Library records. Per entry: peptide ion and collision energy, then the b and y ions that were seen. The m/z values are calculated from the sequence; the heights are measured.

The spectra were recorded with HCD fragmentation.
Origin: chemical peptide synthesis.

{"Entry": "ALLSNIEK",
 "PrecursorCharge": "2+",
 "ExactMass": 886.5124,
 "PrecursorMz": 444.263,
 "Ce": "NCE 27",
 "x": [147.113, 185.128, 276.155, 295.661, 298.213, 352.203, 385.245, 389.239, 408.745, 499.287, 503.282, 590.314, 612.372, 703.398, 816.483],
 "RelativeIntensity": [31, 422, 66, 1, 26, 71, 4, 33, 28, 3, 60, 449, 2, 1000, 36],
 "assignment": ["y1", "b2", "y2", "y5²⁺", "b3", "y6²⁺", "b4", "y3", "y7²⁺", "b5", "y4", "y5", "b6", "y6", "y7"]}

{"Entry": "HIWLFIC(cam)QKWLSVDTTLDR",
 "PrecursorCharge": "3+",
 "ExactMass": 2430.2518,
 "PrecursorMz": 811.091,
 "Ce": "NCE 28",
 "x": [175.119, 251.150, 437.230, 550.314, 605.325, 697.382, 706.868, 720.352, 763.410, 810.466, 811.404, 819.421, 867.946, 906.453, 941.480, 964.498, 998.022, 1019.537, 1091.062, 1098.555, 1147.604, 1205.616],
 "RelativeIntensity": [32, 104, 21, 26, 25, 18, 25, 11, 22, 23, 1000, 16, 15, 85, 18, 17, 15, 54, 115, 15, 17, 37],
 "assignment": ["y1", "b2", "b3", "b4", "y5", "b5", "b10²⁺", "y6", "b11²⁺", "b6", "y13²⁺", "y7", "y14²⁺", "y8", "y15²⁺", "b15²⁺", "y16²⁺", "y9", "y17²⁺", "b8", "y18²⁺", "y10"]}

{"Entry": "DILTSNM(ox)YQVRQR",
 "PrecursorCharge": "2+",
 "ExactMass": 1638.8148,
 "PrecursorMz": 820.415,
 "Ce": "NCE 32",
 "x": [175.119, 229.118, 303.178, 342.202, 425.238, 443.250, 599.293, 706.359, 762.901, 849.469],
 "RelativeIntensity": [560, 819, 286, 339, 111, 232, 118, 157, 1000, 155],
 "assignment": ["y1", "b2", "y2", "b3", "y6²⁺", "b4", "y9²⁺", "y11²⁺", "y12²⁺", "y6"]}

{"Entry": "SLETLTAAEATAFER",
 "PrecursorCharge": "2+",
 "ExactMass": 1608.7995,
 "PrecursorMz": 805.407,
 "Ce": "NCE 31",
 "x": [175.119, 201.123, 304.162, 330.166, 431.214, 451.230, 522.267, 544.298, 623.315, 645.345, 694.352, 716.383, 787.420, 823.394, 894.432, 965.469, 1066.516, 1179.600, 1280.648, 1409.691],
 "RelativeIntensity": [93, 314, 31, 152, 137, 66, 95, 42, 133, 22, 278, 13, 27, 347, 635, 564, 1000, 227, 192, 73],
 "assignment": ["y1", "b2", "y2", "b3", "b4", "y3", "y4", "b5", "y5", "b6", "y6", "b7", "b8", "y7", "y8", "y9", "y10", "y11", "y12", "y13"]}

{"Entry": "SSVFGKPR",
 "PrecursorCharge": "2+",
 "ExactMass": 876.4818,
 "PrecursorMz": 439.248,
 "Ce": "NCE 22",
 "x": [175.071, 175.119, 272.172, 274.140, 302.682, 352.216, 395.732, 400.267, 421.208, 457.288, 604.357, 703.425],
 "RelativeIntensity": [130, 46, 122, 282, 344, 618, 201, 61, 113, 589, 1000, 137],
 "assignment": ["b2", "y1", "y2", "b3", "y5²⁺", "y6²⁺", "y7²⁺", "y3", "b4", "y4", "y5", "y6"]}

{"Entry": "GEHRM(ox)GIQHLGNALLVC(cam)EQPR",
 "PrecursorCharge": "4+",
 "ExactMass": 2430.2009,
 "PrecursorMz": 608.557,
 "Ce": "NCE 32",
 "x": [175.119, 272.172, 345.155, 394.690, 400.230, 449.551, 473.230, 529.273, 531.749, 588.291, 600.314, 602.321, 616.801, 673.823, 689.304, 709.341, 765.883, 788.372, 822.425, 871.960, 901.456],
 "RelativeIntensity": [166, 213, 160, 109, 120, 112, 268, 267, 70, 135, 122, 120, 49, 291, 896, 1000, 831, 586, 509, 53, 220],
 "assignment": ["y1", "y2", "y5²⁺", "y6²⁺", "y3", "b12³⁺", "b13³⁺", "y4", "b9²⁺", "b10²⁺", "y10²⁺", "y16³⁺", "b11²⁺", "b12²⁺", "y5", "b13²⁺", "b14²⁺", "y6", "b15²⁺", "b16²⁺", "y7"]}

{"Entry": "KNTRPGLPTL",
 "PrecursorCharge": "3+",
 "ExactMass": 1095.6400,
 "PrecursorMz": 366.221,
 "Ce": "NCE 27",
 "x": [132.102, 233.150, 327.688, 330.202, 384.230, 432.756, 483.280, 500.294, 597.347, 654.368, 767.452],
 "RelativeIntensity": [639, 59, 63, 23, 1000, 357, 237, 64, 58, 45, 449],
 "assignment": ["y1", "y2", "b6²⁺", "y3", "b7²⁺", "b8²⁺", "b9²⁺", "b4", "b5", "b6", "b7"]}

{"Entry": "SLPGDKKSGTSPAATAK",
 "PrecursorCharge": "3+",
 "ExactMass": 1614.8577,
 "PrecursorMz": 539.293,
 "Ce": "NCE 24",
 "x": [147.113, 201.123, 218.150, 279.666, 558.325, 573.828, 645.357, 659.852, 699.865, 708.378, 735.383, 803.426, 890.458, 1018.553],
 "RelativeIntensity": [13, 145, 4, 10, 26, 31, 13, 44, 17, 1000, 6, 7, 8, 6],
 "assignment": ["y1", "b2", "y2", "y6²⁺", "y6", "y12²⁺", "y7", "y14²⁺", "b15²⁺", "y15²⁺", "b16²⁺", "y9", "y10", "y11"]}

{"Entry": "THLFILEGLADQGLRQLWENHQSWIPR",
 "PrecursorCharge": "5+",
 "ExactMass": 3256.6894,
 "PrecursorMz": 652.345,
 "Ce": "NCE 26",
 "x": [175.119, 239.114, 272.172, 306.679, 352.198, 363.221, 385.256, 427.742, 451.555, 456.253, 462.246, 499.266, 512.795, 519.267, 548.313, 571.335, 583.789, 583.969, 612.350, 621.664, 640.671, 658.367, 676.828, 683.357, 721.700, 725.434, 733.370, 745.379, 783.073, 786.426, 797.400, 802.081, 845.095, 854.477, 875.450, 882.789, 896.989, 911.499, 923.485, 1024.583, 1037.528, 1117.564],
 "RelativeIntensity": [11, 35, 47, 6, 59, 58, 15, 88, 7, 85, 21, 180, 38, 39, 10, 8, 27, 21, 602, 16, 100, 70, 85, 177, 461, 264, 15, 1000, 185, 36, 34, 888, 456, 68, 12, 35, 12, 227, 16, 25, 9, 10],
 "assignment": ["y1", "b2", "y2", "b5²⁺", "b3", "b6²⁺", "y3", "b7²⁺", "y10³⁺", "b8²⁺", "y7²⁺", "b4", "b9²⁺", "y8²⁺", "b10²⁺", "y4", "y9²⁺", "y13³⁺", "b5", "y14³⁺", "y15³⁺", "y5", "y10²⁺", "y16³⁺", "y17³⁺", "b6", "y11²⁺", "y18³⁺", "y19³⁺", "y6", "y12²⁺", "y20³⁺", "y21³⁺", "b7", "y13²⁺", "y22³⁺", "b16²⁺", "b8", "y7", "b9", "y8", "y18²⁺"]}

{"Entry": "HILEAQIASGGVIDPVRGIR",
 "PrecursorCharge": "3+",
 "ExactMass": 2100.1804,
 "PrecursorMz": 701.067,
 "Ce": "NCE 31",
 "x": [175.119, 251.150, 345.224, 349.227, 364.234, 493.277, 564.314, 613.354, 648.873, 692.373, 697.447, 705.415, 769.444, 804.963, 805.457, 869.484, 926.026, 982.568, 1404.748],
 "RelativeIntensity": [75, 445, 15, 346, 51, 41, 51, 31, 92, 59, 343, 83, 95, 201, 210, 215, 1000, 240, 15],
 "assignment": ["y1", "b2", "y3", "y6²⁺", "b3", "b4", "b5", "y12²⁺", "y13²⁺", "b6", "y6", "y14²⁺", "y15²⁺", "y16²⁺", "b7", "y17²⁺", "y18²⁺", "y19²⁺", "b14"]}

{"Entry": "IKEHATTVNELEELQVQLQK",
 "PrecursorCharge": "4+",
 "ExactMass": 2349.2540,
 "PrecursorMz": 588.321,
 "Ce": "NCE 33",
 "x": [147.113, 242.186, 275.171, 308.195, 388.255, 391.214, 440.748, 497.769, 508.288, 516.314, 562.291, 579.325, 615.382, 618.833, 680.373, 683.354, 743.441, 747.875, 781.420, 804.417, 856.525, 868.447, 880.489, 985.568, 994.532, 1114.610, 1123.574],
 "RelativeIntensity": [329, 21, 169, 34, 337, 55, 122, 343, 37, 367, 1000, 122, 721, 401, 50, 455, 634, 490, 125, 99, 244, 132, 185, 188, 120, 146, 236],
 "assignment": ["y1", "b2", "y2", "y5²⁺", "y3", "b7²⁺", "b8²⁺", "b9²⁺", "b4", "y4", "b10²⁺", "b5", "y5", "b11²⁺", "b6", "b12²⁺", "y6", "b13²⁺", "b7", "b14²⁺", "y7", "b15²⁺", "b8", "y8", "b9", "y9", "b10"]}